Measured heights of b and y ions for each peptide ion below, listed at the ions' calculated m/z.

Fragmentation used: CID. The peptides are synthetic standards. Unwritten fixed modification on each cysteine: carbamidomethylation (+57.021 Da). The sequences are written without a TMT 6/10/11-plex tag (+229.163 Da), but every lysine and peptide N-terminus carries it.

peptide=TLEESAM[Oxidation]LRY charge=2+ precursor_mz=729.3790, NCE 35
• 573.345 : 67 <b3>
• 638.842 : 100 <b9^2+>
• 702.387 : 67 <b4>
• 756.371 : 33 <y6>
• 885.413 : 33 <y7>

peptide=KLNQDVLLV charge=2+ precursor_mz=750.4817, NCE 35
• 471.810 : 2 <b4^2+>
• 529.324 : 34 <b5^2+>
• 578.858 : 38 <b6^2+>
• 587.428 : 1 <b1>
• 635.400 : 100 <b7^2+>
• 691.942 : 93 <b8^2+>
• 700.512 : 7 <b2>
• 1156.709 : 2 <b6>
• 1269.793 : 1 <b7>

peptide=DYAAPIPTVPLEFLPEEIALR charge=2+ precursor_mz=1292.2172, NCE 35
• 472.324 : 2 <y4>
• 508.260 : 18 <b2>
• 579.298 : 38 <b3>
• 601.367 : 4 <y5>
• 650.335 : 63 <b4>
• 747.387 : 19 <b5>
• 827.462 : 18 <y7>
• 860.472 : 55 <b6>
• 862.485 : 2 <y15^2+>
• 940.546 : 6 <y8>
• 1003.072 : 1 <y18^2+>
• 1058.572 : 8 <b8>
• 1087.615 : 11 <y9>
• 1157.640 : 23 <b9>
• 1216.657 : 3 <y10>
• 1329.741 : 1 <y11>
• 1367.777 : 2 <b11>
• 1426.794 : 74 <y12>
• 1496.820 : 3 <b12>
• 1525.862 : 9 <y13>
• 1626.910 : 4 <y14>
• 1643.888 : 3 <b13>
• 1723.963 : 100 <y15>
• 1756.972 : 10 <b14>
• 1837.047 : 4 <y16>
• 1934.100 : 66 <y17>
• 1983.068 : 2 <b16>

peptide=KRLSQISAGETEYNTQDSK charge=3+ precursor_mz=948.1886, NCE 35
• 376.276 : 4 <y1>
• 463.308 : 40 <y2>
• 472.326 : 2 <b4^2+>
• 536.356 : 6 <b5^2+>
• 578.335 : 13 <y3>
• 587.428 : 2 <b1>
• 592.898 : 2 <b6^2+>
• 636.414 : 4 <b7^2+>
• 657.822 : 5 <y9^2+>
• 671.932 : 8 <b8^2+>
• 700.443 : 7 <b9^2+>
• 706.393 : 8 <y4>
• 743.529 : 2 <b2>
• 750.854 : 8 <y11^2+>
• 764.964 : 33 <b10^2+>
• 807.441 : 16 <y5>
• 815.488 : 10 <b11^2+>
• 856.613 : 2 <b3>
• 880.009 : 44 <b12^2+>
• 886.431 : 2 <y14^2+>
• 921.484 : 15 <y6>
• 961.541 : 6 <b13^2+>
• 1018.562 : 24 <b14^2+>
• 1069.086 : 4 <b15^2+>
• 1071.704 : 2 <b5>
• 1084.547 : 18 <y7>
• 1128.569 : 2 <y18^2+>
• 1133.116 : 13 <b16^2+>
• 1184.788 : 4 <b6>
• 1190.629 : 100 <b17^2+>
• 1213.590 : 5 <y8>
• 1234.145 : 5 <b18^2+>
• 1271.820 : 1 <b7>
• 1314.637 : 12 <y9>
• 1342.857 : 28 <b8>
• 1399.879 : 1 <b9>
• 1500.702 : 4 <y11>
• 1528.921 : 3 <b10>
• 1571.739 : 2 <y12>
• 1658.771 : 3 <y13>
• 1759.011 : 2 <b12>

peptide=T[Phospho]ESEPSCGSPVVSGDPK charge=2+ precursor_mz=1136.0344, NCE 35
• 376.276 : 3 <y1>
• 411.184 : 3 <b1>
• 473.328 : 100 <y2>
• 540.227 : 3 <b2>
• 557.819 : 1 <y9^2+>
• 586.330 : 1 <y10^2+>
• 588.355 : 1 <y3>
• 627.259 : 1 <b3>
• 645.377 : 2 <y4>
• 732.409 : 8 <y5>
• 756.301 : 14 <b4>
• 758.387 : 1 <y13^2+>
• 831.477 : 6 <y6>
• 940.386 : 1 <b6>
• 1027.599 : 14 <y8>
• 1100.417 : 2 <b7>
• 1114.631 : 2 <y9>
• 1157.438 : 1 <b8>
• 1171.652 : 3 <y10>
• 1244.470 : 2 <b9>
• 1331.683 : 2 <y11>
• 1440.592 : 4 <b11>
• 1515.767 : 32 <y13>
• 1539.660 : 6 <b12>
• 1626.692 : 1 <b13>
• 1644.810 : 2 <y14>
• 1683.714 : 4 <b14>
• 1731.842 : 4 <y15>
• 1798.740 : 39 <b15>
• 1860.885 : 2 <y16>

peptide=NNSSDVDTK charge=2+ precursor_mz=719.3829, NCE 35
• 344.213 : 5 <b1>
• 376.276 : 7 <y1>
• 447.243 : 1 <y6^2+>
• 458.256 : 4 <b2>
• 477.323 : 89 <y2>
• 490.759 : 2 <y7^2+>
• 545.288 : 6 <b3>
• 592.350 : 10 <y3>
• 632.320 : 3 <b4>
• 691.419 : 38 <y4>
• 747.347 : 51 <b5>
• 806.446 : 4 <y5>
• 846.415 : 8 <b6>
• 893.478 : 5 <y6>
• 961.442 : 100 <b7>
• 980.510 : 7 <y7>
• 1062.490 : 6 <b8>
• 1094.553 : 9 <y8>

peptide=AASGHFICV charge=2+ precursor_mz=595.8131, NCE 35
• 278.117 : 25 <y2>
• 327.182 : 45 <b5^2+>
• 372.244 : 1 <b2>
• 391.201 : 9 <y3>
• 400.716 : 100 <b6^2+>
• 457.258 : 49 <b7^2+>
• 459.276 : 2 <b3>
• 516.298 : 9 <b4>
• 537.274 : 74 <b8^2+>
• 538.269 : 40 <y4>
• 653.357 : 30 <b5>
• 675.328 : 1 <y5>
• 800.425 : 33 <b6>
• 913.509 : 48 <b7>

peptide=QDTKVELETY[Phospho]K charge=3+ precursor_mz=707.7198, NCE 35
• 358.229 : 7 <b1>
• 360.680 : 1 <y3^2+>
• 376.276 : 10 <y1>
• 466.284 : 18 <b4^2+>
• 473.256 : 43 <b2>
• 515.818 : 28 <b5^2+>
• 546.265 : 1 <y6^2+>
• 574.303 : 3 <b3>
• 580.340 : 100 <b6^2+>
• 619.305 : 9 <y2>
• 636.882 : 56 <b7^2+>
• 701.403 : 19 <b8^2+>
• 720.353 : 26 <y3>
• 751.927 : 10 <b9^2+>
• 774.428 : 7 <y8^2+>
• 824.952 : 66 <y9^2+>
• 849.396 : 2 <y4>
• 873.442 : 11 <b10^2+>
• 882.465 : 19 <y10^2+>
• 931.561 : 1 <b4>
• 962.480 : 23 <y5>
• 1030.630 : 2 <b5>
• 1091.522 : 3 <y6>
• 1159.672 : 2 <b6>
• 1190.591 : 4 <y7>
• 1272.756 : 1 <b7>
• 1401.799 : 1 <b8>

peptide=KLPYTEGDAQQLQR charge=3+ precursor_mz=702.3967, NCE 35
• 294.218 : 7 <b1^2+>
• 303.178 : 2 <y2>
• 336.693 : 11 <y5^2+>
• 350.760 : 16 <b2^2+>
• 399.286 : 3 <b3^2+>
• 416.262 : 3 <y3>
• 480.818 : 16 <b4^2+>
• 522.757 : 2 <y9^2+>
• 531.342 : 8 <b5^2+>
• 544.320 : 5 <y4>
• 587.428 : 16 <b1>
• 595.863 : 23 <b6^2+>
• 624.374 : 6 <b7^2+>
• 654.813 : 1 <y11^2+>
• 672.379 : 11 <y5>
• 681.887 : 100 <b8^2+>
• 717.406 : 12 <b9^2+>
• 743.416 : 46 <y6>
• 759.881 : 1 <y13^2+>
• 781.435 : 18 <b10^2+>
• 845.464 : 24 <b11^2+>
• 858.443 : 3 <y7>
• 902.006 : 7 <b12^2+>
• 915.464 : 17 <y8>
• 960.628 : 3 <b4>
• 966.036 : 12 <b13^2+>
• 1044.507 : 8 <y9>
• 1145.555 : 10 <y10>
• 1308.618 : 2 <y11>
• 1405.671 : 10 <y12>
• 1518.755 : 2 <y13>

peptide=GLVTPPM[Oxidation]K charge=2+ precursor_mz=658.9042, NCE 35
• 400.276 : 33 <b2>
• 499.344 : 67 <b3>
• 600.392 : 100 <b4>
• 717.417 : 78 <y4>
• 818.464 : 44 <y5>
• 917.533 : 11 <y6>